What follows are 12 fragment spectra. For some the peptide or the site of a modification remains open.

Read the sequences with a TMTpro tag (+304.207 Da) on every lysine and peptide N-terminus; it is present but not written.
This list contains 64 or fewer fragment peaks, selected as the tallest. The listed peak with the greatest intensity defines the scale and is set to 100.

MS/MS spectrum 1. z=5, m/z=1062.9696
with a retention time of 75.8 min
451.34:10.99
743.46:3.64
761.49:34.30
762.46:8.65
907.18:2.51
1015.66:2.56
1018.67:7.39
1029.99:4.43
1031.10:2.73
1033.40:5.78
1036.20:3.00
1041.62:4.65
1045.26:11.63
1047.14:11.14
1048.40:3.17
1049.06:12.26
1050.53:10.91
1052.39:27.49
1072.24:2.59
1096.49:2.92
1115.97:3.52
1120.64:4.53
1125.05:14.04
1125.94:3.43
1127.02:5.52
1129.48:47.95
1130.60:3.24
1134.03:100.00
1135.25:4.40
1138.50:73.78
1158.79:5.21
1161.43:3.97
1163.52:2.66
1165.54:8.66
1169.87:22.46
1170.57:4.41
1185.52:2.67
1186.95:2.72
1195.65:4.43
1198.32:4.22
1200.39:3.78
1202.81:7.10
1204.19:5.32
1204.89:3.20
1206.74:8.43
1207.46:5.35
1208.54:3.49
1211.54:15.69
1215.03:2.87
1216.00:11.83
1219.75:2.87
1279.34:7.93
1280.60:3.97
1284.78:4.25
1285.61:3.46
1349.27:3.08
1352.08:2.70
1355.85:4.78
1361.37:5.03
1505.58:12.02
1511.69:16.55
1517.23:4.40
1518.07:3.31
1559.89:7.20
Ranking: no confident match

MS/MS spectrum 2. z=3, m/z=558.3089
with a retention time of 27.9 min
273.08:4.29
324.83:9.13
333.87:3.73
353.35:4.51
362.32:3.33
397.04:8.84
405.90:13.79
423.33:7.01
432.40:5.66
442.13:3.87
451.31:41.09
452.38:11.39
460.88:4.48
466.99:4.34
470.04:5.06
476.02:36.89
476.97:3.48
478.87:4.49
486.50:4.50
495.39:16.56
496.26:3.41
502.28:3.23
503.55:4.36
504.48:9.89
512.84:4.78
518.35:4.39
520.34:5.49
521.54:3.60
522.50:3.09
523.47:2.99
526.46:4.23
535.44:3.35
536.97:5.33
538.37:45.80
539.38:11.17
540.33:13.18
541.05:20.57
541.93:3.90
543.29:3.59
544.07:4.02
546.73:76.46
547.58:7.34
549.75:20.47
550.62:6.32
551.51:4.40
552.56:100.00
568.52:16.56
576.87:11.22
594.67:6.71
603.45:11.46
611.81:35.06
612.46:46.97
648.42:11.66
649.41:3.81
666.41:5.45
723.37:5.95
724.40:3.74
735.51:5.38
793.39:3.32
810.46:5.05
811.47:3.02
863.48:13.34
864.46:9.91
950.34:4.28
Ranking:
1. SQQSQSGQSK - 99%
Annotated peaks: {"451.31": "y1", "538.37": "y2", "666.41": "y3", "723.37": "y4", "810.46": "y5", "405.90": "y5(2+)", "648.42": "b3", "735.51": "b4", "863.48": "b5", "476.02": "b6(2+)", "611.81": "b9(2+)", "502.28": "b2-H2O", "495.39": "b7-H2O(2+)", "324.83": "b3(2+) or y3-H2O(2+)", "504.48": "b7(2+) or y7-H2O(2+)", "568.52": "b8(2+) or y8-H2O(2+)", "552.56": "parent-H2O(3+)", "452.38": "y1+i", "539.38": "y2+i", "811.47": "y5+i"}

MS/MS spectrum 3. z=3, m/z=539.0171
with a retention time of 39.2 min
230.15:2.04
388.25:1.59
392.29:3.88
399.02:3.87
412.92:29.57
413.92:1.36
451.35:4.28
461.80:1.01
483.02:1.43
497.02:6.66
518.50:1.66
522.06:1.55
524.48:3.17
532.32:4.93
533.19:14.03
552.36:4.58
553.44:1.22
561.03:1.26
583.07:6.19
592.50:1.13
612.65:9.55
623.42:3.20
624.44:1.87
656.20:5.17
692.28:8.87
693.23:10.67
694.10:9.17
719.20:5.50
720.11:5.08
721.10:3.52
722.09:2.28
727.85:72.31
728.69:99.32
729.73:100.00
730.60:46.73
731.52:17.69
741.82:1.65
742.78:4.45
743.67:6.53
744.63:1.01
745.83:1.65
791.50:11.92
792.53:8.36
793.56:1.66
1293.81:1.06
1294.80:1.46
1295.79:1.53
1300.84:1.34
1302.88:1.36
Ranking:
1. SKPAATK - 95%
Annotated peaks: {"451.35": "y1", "552.36": "y2", "623.42": "y3", "791.50": "y5", "612.65": "y6(2+)", "392.29": "b1", "412.92": "b2(2+)", "497.02": "b4(2+)", "532.32": "b5(2+)", "583.07": "b6(2+)", "533.19": "parent-H2O(3+)", "553.44": "y2+i"}

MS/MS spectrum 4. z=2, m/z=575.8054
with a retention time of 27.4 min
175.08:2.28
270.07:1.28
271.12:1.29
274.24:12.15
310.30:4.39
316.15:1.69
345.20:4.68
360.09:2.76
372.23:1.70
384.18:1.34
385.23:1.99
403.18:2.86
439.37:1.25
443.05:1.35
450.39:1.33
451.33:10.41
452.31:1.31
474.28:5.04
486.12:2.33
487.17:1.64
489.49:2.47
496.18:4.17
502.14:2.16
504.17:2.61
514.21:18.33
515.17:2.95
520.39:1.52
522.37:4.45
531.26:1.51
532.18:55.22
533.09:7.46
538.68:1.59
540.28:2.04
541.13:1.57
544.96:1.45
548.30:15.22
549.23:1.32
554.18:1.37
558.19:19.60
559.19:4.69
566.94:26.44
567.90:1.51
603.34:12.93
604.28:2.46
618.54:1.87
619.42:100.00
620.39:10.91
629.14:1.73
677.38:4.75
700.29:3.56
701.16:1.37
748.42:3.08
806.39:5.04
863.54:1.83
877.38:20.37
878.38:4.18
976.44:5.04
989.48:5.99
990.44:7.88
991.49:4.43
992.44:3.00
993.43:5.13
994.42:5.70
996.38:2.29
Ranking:
1. QDEEAVR - 90%
Annotated peaks: {"175.08": "y1", "274.24": "y2", "345.20": "y3", "474.28": "y4", "603.34": "y5", "548.30": "b2", "677.38": "b3", "806.39": "b4", "877.38": "b5", "976.44": "b6", "700.29": "y6-H2O", "566.94": "parent-H2O(2+)", "549.23": "b2+i", "604.28": "y5+i", "701.16": "y6-H2O+i", "878.38": "b5+i"}

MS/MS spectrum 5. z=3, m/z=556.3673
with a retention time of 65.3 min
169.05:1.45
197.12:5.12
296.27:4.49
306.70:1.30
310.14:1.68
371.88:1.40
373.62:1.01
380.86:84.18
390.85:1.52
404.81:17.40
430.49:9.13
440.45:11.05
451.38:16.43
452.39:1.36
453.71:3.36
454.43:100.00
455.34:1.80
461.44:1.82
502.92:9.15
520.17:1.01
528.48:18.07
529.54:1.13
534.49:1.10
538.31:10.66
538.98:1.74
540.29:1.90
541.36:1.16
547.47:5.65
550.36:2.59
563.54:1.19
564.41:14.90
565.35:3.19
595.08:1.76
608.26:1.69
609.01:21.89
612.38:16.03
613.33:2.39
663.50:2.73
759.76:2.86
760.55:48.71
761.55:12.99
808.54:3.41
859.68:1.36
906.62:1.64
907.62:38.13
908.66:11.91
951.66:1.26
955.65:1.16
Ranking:
1. HVAPVVPVIK - 98%
Annotated peaks: {"451.38": "y1", "564.41": "y2", "663.50": "y3", "760.55": "y4", "380.86": "y4(2+)", "430.49": "y5(2+)", "528.48": "y7(2+)", "612.38": "b3", "808.54": "b5", "404.81": "b5(2+)", "907.62": "b6", "454.43": "b6(2+)", "502.92": "b7(2+)", "609.01": "b9(2+)", "547.47": "y2-NH3", "550.36": "parent-H2O(3+)", "452.39": "y1+i", "565.35": "y2+i", "613.33": "b3+i", "761.55": "y4+i", "908.66": "b6+i"}

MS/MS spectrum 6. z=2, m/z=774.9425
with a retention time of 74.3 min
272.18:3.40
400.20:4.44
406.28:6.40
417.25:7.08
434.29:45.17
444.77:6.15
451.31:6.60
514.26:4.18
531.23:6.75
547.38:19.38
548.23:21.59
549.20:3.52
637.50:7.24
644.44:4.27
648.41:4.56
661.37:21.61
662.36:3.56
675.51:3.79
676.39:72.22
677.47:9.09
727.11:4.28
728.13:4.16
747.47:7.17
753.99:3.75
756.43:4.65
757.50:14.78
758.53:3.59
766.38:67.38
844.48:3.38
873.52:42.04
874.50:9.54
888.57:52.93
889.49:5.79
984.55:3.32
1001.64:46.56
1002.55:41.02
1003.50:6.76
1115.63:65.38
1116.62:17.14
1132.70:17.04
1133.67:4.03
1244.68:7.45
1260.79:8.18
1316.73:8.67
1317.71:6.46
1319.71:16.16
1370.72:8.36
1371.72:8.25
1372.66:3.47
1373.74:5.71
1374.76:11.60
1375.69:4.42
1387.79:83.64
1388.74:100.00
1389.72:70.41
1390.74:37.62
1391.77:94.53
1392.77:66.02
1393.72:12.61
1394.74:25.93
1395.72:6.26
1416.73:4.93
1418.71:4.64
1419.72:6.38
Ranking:
1. ELEVLLMQNR - 99%
Annotated peaks: {"417.25": "y3", "548.23": "y4", "661.37": "y5", "873.52": "y7", "1002.55": "y8", "1115.63": "y9", "434.29": "b1", "547.38": "b2", "676.39": "b3", "888.57": "b5", "1001.64": "b6", "1132.70": "b7", "1260.79": "b8", "1374.76": "b9", "272.18": "y2-NH3", "400.20": "y3-NH3", "531.23": "y4-NH3", "644.44": "y5-NH3", "756.43": "y6-H2O", "984.55": "y8-H2O", "757.50": "b4-H2O", "406.28": "a1", "648.41": "a3", "747.47": "a4", "766.38": "parent-H2O(2+)", "549.20": "y4+i", "662.36": "y5+i", "677.47": "b3+i", "758.53": "b4-H2O+i", "874.50": "y7+i", "889.49": "b5+i", "1003.50": "y8+i", "1116.62": "y9+i", "1133.67": "b7+i", "1375.69": "b9+i"}

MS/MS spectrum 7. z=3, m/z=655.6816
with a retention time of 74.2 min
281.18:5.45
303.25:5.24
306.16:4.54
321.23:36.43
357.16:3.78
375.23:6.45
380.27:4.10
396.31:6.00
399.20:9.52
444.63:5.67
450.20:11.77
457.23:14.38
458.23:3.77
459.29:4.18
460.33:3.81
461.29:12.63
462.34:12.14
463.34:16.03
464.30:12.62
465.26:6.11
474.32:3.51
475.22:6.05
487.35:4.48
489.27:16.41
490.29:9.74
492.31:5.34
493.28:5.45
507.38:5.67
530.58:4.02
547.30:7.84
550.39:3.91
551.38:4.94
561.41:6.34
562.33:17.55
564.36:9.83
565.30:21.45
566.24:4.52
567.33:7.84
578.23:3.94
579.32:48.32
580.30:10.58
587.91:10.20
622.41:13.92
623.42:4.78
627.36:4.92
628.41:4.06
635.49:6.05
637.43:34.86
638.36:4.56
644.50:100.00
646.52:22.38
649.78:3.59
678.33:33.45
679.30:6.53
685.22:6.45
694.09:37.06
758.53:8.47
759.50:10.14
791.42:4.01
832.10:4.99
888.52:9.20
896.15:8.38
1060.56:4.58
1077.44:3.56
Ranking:
1. ELVLEGDNLVEM[Oxidation]QR - 99%
Annotated peaks: {"303.25": "y2", "450.20": "y3", "579.32": "y4", "678.33": "y5", "791.42": "y6", "1077.44": "y9", "547.30": "b2", "646.52": "b3", "759.50": "b4", "888.52": "b5", "1060.56": "b7", "587.91": "b8(2+)", "644.50": "b9(2+)", "694.09": "b10(2+)", "758.53": "b11(2+)", "832.10": "b12(2+)", "896.15": "b13(2+)", "562.33": "y4-NH3", "580.30": "y4+i", "679.30": "y5+i"}

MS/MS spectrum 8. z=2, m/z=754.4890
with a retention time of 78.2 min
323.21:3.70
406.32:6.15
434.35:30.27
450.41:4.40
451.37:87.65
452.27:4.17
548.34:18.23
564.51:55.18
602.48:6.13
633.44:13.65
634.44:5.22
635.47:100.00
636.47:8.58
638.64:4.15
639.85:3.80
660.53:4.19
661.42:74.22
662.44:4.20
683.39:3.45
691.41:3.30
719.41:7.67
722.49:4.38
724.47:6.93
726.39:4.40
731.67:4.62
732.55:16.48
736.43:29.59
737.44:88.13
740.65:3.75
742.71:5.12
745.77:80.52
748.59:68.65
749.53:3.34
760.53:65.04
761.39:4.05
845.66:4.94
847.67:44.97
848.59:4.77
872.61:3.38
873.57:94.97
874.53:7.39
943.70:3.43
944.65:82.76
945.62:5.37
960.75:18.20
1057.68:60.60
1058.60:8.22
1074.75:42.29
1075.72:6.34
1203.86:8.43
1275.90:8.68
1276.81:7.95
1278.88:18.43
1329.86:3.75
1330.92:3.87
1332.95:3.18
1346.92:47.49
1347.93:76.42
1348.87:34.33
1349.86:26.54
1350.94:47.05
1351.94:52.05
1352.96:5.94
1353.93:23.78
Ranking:
1. ENLVIALK - 99%
Annotated peaks: {"451.37": "y1", "564.51": "y2", "635.47": "y3", "748.59": "y4", "847.67": "y5", "960.75": "y6", "1074.75": "y7", "434.35": "b1", "548.34": "b2", "661.42": "b3", "760.53": "b4", "873.57": "b5", "944.65": "b6", "1057.68": "b7", "943.70": "y6-NH3", "406.32": "a1", "633.44": "a3", "732.55": "a4", "845.66": "a5", "745.77": "parent-H2O(2+)", "452.27": "y1+i", "636.47": "y3+i", "662.44": "b3+i", "749.53": "y4+i", "761.39": "b4+i", "848.59": "y5+i", "874.53": "b5+i", "945.62": "b6+i", "1058.60": "b7+i", "1075.72": "y7+i"}

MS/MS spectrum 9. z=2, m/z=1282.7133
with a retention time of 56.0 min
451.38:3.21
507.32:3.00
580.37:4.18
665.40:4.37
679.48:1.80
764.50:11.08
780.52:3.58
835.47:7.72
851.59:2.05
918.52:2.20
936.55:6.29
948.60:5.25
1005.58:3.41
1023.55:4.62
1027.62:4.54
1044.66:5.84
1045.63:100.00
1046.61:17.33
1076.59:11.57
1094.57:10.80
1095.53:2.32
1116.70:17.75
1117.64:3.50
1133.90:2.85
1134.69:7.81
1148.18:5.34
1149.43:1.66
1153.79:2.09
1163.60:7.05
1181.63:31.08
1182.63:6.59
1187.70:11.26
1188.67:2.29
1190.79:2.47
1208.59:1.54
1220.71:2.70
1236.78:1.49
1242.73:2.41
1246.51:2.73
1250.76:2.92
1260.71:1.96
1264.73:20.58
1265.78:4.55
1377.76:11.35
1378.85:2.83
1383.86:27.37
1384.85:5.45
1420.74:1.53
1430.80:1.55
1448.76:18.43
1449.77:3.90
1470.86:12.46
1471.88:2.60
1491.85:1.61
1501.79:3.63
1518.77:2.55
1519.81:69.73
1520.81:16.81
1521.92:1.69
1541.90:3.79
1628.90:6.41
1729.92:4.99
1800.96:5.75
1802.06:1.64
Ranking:
1. SDSAVATSASPVAAPPATVEK - 99%
Annotated peaks: {"451.38": "y1", "580.37": "y2", "679.48": "y3", "780.52": "y4", "851.59": "y5", "948.60": "y6", "1045.63": "y7", "1116.70": "y8", "1187.70": "y9", "1383.86": "y11", "1470.86": "y12", "1541.90": "y13", "1628.90": "y14", "1729.92": "y15", "1800.96": "y16", "507.32": "b2", "665.40": "b4", "764.50": "b5", "835.47": "b6", "936.55": "b7", "1023.55": "b8", "1094.57": "b9", "1181.63": "b10", "1377.76": "b12", "1448.76": "b13", "1519.81": "b14", "1027.62": "y7-H2O", "918.52": "b7-H2O", "1005.58": "b8-H2O", "1076.59": "b9-H2O", "1163.60": "b10-H2O", "1260.71": "b11-H2O", "1430.80": "b13-H2O", "1501.79": "b14-H2O", "1250.76": "a11", "1046.61": "y7+i", "1095.53": "b9+i", "1117.64": "y8+i", "1182.63": "b10+i", "1188.67": "y9+i", "1378.85": "b12+i", "1384.85": "y11+i", "1449.77": "b13+i", "1471.88": "y12+i", "1520.81": "b14+i", "1802.06": "y16+i"}

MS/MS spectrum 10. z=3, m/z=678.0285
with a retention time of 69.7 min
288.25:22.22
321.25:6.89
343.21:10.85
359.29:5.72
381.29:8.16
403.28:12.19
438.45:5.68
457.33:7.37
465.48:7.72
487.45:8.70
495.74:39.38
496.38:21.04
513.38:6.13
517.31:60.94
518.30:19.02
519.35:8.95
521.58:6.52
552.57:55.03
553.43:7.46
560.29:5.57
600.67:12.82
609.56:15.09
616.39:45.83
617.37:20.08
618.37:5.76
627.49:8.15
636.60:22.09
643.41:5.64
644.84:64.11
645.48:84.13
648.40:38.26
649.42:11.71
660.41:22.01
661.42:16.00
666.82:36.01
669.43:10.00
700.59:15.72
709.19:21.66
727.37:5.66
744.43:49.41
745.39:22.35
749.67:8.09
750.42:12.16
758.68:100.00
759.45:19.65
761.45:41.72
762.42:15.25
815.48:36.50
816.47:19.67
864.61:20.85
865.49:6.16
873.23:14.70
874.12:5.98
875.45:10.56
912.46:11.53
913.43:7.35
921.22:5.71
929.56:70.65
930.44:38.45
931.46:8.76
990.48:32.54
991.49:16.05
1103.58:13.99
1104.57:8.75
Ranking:
1. DVEINDLNAQVNDLR - 99%
Annotated peaks: {"288.25": "y2", "403.28": "y3", "517.31": "y4", "616.39": "y5", "744.43": "y6", "465.48": "y8(2+)", "636.60": "y11(2+)", "648.40": "b3", "761.45": "b4", "875.45": "b5", "990.48": "b6", "1103.58": "b7", "552.57": "b7(2+)", "609.56": "b8(2+)", "644.84": "b9(2+)", "709.19": "b10(2+)", "758.68": "b11(2+)", "873.23": "b13(2+)", "727.37": "y6-NH3", "912.46": "y8-NH3", "627.49": "y11-H2O(2+)", "749.67": "b11-H2O(2+)", "815.48": "y7 or b12(2+)", "929.56": "y8 or b14(2+)", "518.30": "y4+i", "617.37": "y5+i", "649.42": "b3+i", "745.39": "y6+i", "762.42": "b4+i", "913.43": "y8-NH3+i", "991.49": "b6+i", "1104.57": "b7+i"}

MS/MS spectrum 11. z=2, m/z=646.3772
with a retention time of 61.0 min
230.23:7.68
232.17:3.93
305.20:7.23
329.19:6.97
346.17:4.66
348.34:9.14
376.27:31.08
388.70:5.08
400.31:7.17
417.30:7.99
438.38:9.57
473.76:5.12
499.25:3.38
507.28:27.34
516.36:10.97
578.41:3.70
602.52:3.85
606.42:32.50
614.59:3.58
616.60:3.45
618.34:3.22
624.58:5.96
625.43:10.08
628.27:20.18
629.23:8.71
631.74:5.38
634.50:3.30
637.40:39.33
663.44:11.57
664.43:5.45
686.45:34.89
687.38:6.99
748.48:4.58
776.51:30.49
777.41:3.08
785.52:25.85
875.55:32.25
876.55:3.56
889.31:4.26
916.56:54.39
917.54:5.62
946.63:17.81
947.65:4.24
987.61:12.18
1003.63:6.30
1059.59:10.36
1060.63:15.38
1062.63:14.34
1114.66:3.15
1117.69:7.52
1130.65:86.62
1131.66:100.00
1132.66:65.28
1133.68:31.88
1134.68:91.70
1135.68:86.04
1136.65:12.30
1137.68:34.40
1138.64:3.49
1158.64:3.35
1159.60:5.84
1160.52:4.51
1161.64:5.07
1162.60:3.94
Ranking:
1. AMVGIVAGGGR - 99%
Annotated peaks: {"232.17": "y2", "346.17": "y4", "417.30": "y5", "516.36": "y6", "686.45": "y8", "785.52": "y9", "916.56": "y10", "376.27": "b1", "507.28": "b2", "606.42": "b3", "663.44": "b4", "776.51": "b5", "875.55": "b6", "946.63": "b7", "1003.63": "b8", "1060.63": "b9", "1117.69": "b10", "329.19": "y4-NH3", "400.31": "y5-NH3", "499.25": "y6-NH3", "348.34": "a1", "578.41": "a3", "748.48": "a5", "637.40": "parent-H2O(2+)", "664.43": "b4+i", "687.38": "y8+i", "777.41": "b5+i", "876.55": "b6+i", "917.54": "y10+i", "947.65": "b7+i"}

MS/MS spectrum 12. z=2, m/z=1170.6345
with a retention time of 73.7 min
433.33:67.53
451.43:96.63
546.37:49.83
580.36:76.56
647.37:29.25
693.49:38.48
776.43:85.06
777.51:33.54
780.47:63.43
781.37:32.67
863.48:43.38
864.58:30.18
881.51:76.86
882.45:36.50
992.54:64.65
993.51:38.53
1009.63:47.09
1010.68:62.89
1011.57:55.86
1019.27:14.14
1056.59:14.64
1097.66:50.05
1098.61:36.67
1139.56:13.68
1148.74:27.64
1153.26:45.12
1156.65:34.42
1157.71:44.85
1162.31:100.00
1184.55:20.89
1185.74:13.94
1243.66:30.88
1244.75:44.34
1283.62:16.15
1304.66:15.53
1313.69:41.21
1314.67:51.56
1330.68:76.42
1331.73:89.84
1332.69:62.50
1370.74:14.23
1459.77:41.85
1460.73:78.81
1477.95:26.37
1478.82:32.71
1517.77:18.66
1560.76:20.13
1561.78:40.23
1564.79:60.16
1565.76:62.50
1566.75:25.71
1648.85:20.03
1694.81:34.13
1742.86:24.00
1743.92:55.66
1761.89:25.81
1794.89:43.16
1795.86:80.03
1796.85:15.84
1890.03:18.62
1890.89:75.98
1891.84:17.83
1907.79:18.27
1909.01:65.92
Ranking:
1. QITESFSSFQTSLEK - 99%
Annotated peaks: {"451.43": "y1", "580.36": "y2", "693.49": "y3", "780.47": "y4", "881.51": "y5", "1009.63": "y6", "1156.65": "y7", "1243.66": "y8", "1330.68": "y9", "1477.95": "y10", "1564.79": "y11", "1794.89": "y13", "433.33": "b1", "546.37": "b2", "647.37": "b3", "776.43": "b4", "863.48": "b5", "1010.68": "b6", "1097.66": "b7", "1184.55": "b8", "1331.73": "b9", "1459.77": "b10", "1560.76": "b11", "1139.56": "y7-NH3", "992.54": "b6-H2O", "1742.86": "b13-H2O", "1313.69": "b9-H2O or y9-NH3", "1890.03": "b14 or y14-H2O", "777.51": "b4+i", "781.37": "y4+i", "864.58": "b5+i", "882.45": "y5+i", "993.51": "b6-H2O+i", "1098.61": "b7+i", "1185.74": "b8+i", "1332.69": "b9+i", "1565.76": "y11+i"}

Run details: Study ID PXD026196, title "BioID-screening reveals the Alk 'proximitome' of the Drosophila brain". The biological source of the sample is Drosophila melanogaster. The study maps proteins in proximity to the receptor tyrosine kinase Alk in the Drosophila larval brain by in vivo proximity labelling with BirA*, TurboID and miniTurbo fused to endogenous Alk via CRISPR/Cas9 knock-in. Biotinylated proteins were enriched on streptavidin and quantified by multiplexed TMTpro LC-MS/MS against control brains. The sample: material: larval brain; extract: streptavidin pull-down of biotinylated proteins. Peptides were generated by digestion with trypsin. Spectra were acquired by CID fragmentation; the instrument was Orbitrap Fusion Lumos. The fragment scans are low resolution (about ±0.5 m/z).